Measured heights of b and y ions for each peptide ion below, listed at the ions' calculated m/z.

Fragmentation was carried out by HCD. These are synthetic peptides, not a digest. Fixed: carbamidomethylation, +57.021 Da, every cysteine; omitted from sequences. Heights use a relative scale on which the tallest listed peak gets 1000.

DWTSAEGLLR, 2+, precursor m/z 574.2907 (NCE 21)
> 175.119 → 50 y1
> 288.203 → 40 y2
> 302.114 → 620 b2
> 401.287 → 10 y3
> 403.161 → 170 b3
> 423.738 → 60 y8++
> 458.309 → 140 y4
> 490.193 → 20 b4
> 516.777 → 30 y9++
> 561.230 → 20 b5
> 587.351 → 200 y5
> 658.388 → 170 y6
> 690.273 → 40 b6
> 745.420 → 560 y7
> 846.468 → 1000 y8
> 860.378 → 20 b8
> 973.463 → 10 b9

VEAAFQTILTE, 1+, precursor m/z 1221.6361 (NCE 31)
> 229.118 → 382 b2
> 249.108 → 171 y2
> 300.155 → 1000 b3
> 362.192 → 92 y3
> 371.193 → 829 b4
> 518.261 → 710 b5
> 576.324 → 39 y5
> 646.320 → 434 b6
> 704.383 → 92 y6
> 747.367 → 697 b7
> 860.451 → 303 b8
> 973.535 → 79 b9

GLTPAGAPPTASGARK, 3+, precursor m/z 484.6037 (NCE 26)
> 147.113 → 40 y1
> 171.113 → 210 b2
> 259.656 → 40 y5++
> 272.160 → 220 b3
> 295.174 → 40 y6++
> 374.251 → 10 y3
> 394.225 → 820 y8++
> 431.272 → 60 y4
> 442.751 → 530 y9++
> 506.780 → 170 y11++
> 518.305 → 170 y5
> 542.299 → 260 y12++
> 590.825 → 1000 y13++
> 641.349 → 90 y14++
> 690.389 → 70 y7
> 787.442 → 110 y8
> 884.495 → 330 y9
> 1012.553 → 30 y11

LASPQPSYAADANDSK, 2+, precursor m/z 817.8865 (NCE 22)
> 185.128 → 30 b2
> 234.145 → 30 y2
> 272.160 → 40 b3
> 463.215 → 10 y4
> 497.272 → 150 b5
> 534.252 → 30 y5
> 569.754 → 20 y11++
> 633.784 → 20 y12++
> 649.279 → 30 y6
> 682.310 → 1000 y13++
> 720.316 → 30 y7
> 725.826 → 580 y14++
> 761.344 → 20 y15++
> 791.353 → 60 y8
> 844.420 → 20 b8
> 915.457 → 10 b9
> 954.416 → 20 y9
> 986.494 → 10 b10
> 1041.448 → 10 y10
> 1101.521 → 10 b11
> 1138.501 → 340 y11
> 1266.560 → 10 y12
> 1363.612 → 50 y13
> 1401.628 → 10 b14
> 1450.645 → 10 y14

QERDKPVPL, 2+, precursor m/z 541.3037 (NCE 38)
> 229.155 → 1000 y2
> 377.696 → 40 b6++
> 414.210 → 20 b3
> 427.230 → 20 b7++
> 529.237 → 100 b4
> 657.331 → 150 b5
> 754.384 → 50 b6
> 853.453 → 340 b7

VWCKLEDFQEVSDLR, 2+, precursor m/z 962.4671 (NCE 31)
> 175.119 → 130 y1
> 286.155 → 480 b2
> 288.203 → 1000 y2
> 403.230 → 70 y3
> 446.186 → 350 b3
> 490.262 → 200 y4
> 574.281 → 80 b4
> 589.330 → 160 y5
> 687.365 → 260 b5
> 718.373 → 150 y6
> 739.878 → 190 y12++
> 816.407 → 130 b6
> 819.893 → 410 y13++
> 846.432 → 150 y7
> 912.933 → 150 y14++
> 931.434 → 110 b7
> 993.500 → 400 y8
> 1078.503 → 30 b8
> 1108.527 → 360 y9
> 1206.561 → 20 b9
> 1237.570 → 620 y10
> 1335.604 → 30 b10
> 1350.654 → 630 y11
> 1434.672 → 20 b11
> 1478.749 → 230 y12
> 1636.731 → 50 b13
> 1638.779 → 160 y13

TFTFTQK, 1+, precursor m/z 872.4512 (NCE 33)
> 147.113 → 180 y1
> 249.123 → 1000 b2
> 275.171 → 340 y2
> 350.171 → 720 b3
> 376.219 → 980 y3
> 497.239 → 110 b4
> 523.287 → 490 y4
> 598.287 → 120 b5
> 624.335 → 500 y5
> 771.404 → 90 y6

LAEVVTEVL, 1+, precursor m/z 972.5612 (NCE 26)
> 185.128 → 50 b2
> 231.170 → 50 y2
> 314.171 → 230 b3
> 360.213 → 20 y3
> 413.239 → 610 b4
> 461.261 → 60 y4
> 512.308 → 520 b5
> 560.329 → 90 y5
> 613.356 → 300 b6
> 659.397 → 30 y6
> 742.398 → 1000 b7
> 841.467 → 590 b8

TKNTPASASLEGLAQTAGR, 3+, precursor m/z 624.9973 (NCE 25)
> 175.119 → 30 y1
> 230.150 → 70 b2
> 232.140 → 150 y2
> 266.646 → 30 y5++
> 302.164 → 60 y6++
> 303.178 → 160 y3
> 344.193 → 30 b3
> 358.706 → 20 y7++
> 387.217 → 10 y8++
> 404.225 → 370 y4
> 429.719 → 80 b9++
> 445.241 → 130 b4
> 451.738 → 60 y9++
> 486.261 → 40 b10++
> 508.280 → 70 y10++
> 532.284 → 620 y5
> 550.783 → 180 b11++
> 579.293 → 230 b12++
> 603.321 → 1000 y6
> 613.330 → 110 b6
> 635.836 → 210 b13++
> 671.354 → 160 b14++
> 700.362 → 70 b7
> 714.876 → 100 y15++
> 716.405 → 230 y7
> 735.383 → 90 b15++
> 771.400 → 110 b8
> 773.426 → 980 y8
> 785.907 → 30 b16++
> 858.432 → 230 b9
> 902.469 → 460 y9
> 971.516 → 160 b10
> 1015.553 → 80 y10
> 1100.558 → 140 b11
> 1102.585 → 50 y11
> 1157.580 → 190 b12
> 1270.664 → 70 b13
> 1341.701 → 50 b14

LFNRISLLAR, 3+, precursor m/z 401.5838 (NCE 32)
> 175.119 → 160 y1
> 246.156 → 60 y2
> 261.160 → 20 b2
> 266.156 → 20 b4++
> 359.240 → 100 y3
> 414.774 → 30 y7++
> 471.796 → 550 y8++
> 531.304 → 40 b4
> 545.330 → 1000 y9++
> 559.356 → 150 y5
> 672.440 → 80 y6
> 731.420 → 50 b6
> 844.504 → 30 b7

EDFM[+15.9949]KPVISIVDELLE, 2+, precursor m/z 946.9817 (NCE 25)
> 148.060 → 60 y1
> 245.077 → 140 b2
> 261.145 → 290 y2
> 374.229 → 60 y3
> 392.145 → 30 b3
> 503.271 → 20 y4
> 532.260 → 30 b9++
> 539.181 → 50 b4
> 588.802 → 110 b10++
> 618.298 → 30 y5
> 638.336 → 150 b11++
> 667.276 → 60 b5
> 695.850 → 390 b12++
> 717.367 → 40 y6
> 760.371 → 1000 b13++
> 816.913 → 260 b14++
> 830.451 → 20 y7
> 863.397 → 70 b7
> 873.455 → 60 b15++
> 917.483 → 30 y8
> 976.481 → 230 b8
> 1063.513 → 60 b9
> 1176.597 → 130 b10
> 1226.688 → 10 y11
> 1275.665 → 110 b11
> 1354.783 → 10 y12
> 1390.692 → 50 b12
> 1519.735 → 100 b13
> 1632.819 → 70 b14

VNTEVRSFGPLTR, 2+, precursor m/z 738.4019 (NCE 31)
> 175.119 → 660 y1
> 214.119 → 270 b2
> 315.166 → 60 b3
> 444.209 → 150 b4
> 486.303 → 130 y4
> 516.801 → 1000 y9++
> 581.322 → 40 y10++
> 631.846 → 60 y11++
> 690.393 → 160 y6
> 699.378 → 220 b6
> 777.425 → 420 y7
> 933.479 → 70 b8
> 990.500 → 240 b9
> 1087.553 → 40 b10
> 1200.637 → 250 b11
> 1301.685 → 310 b12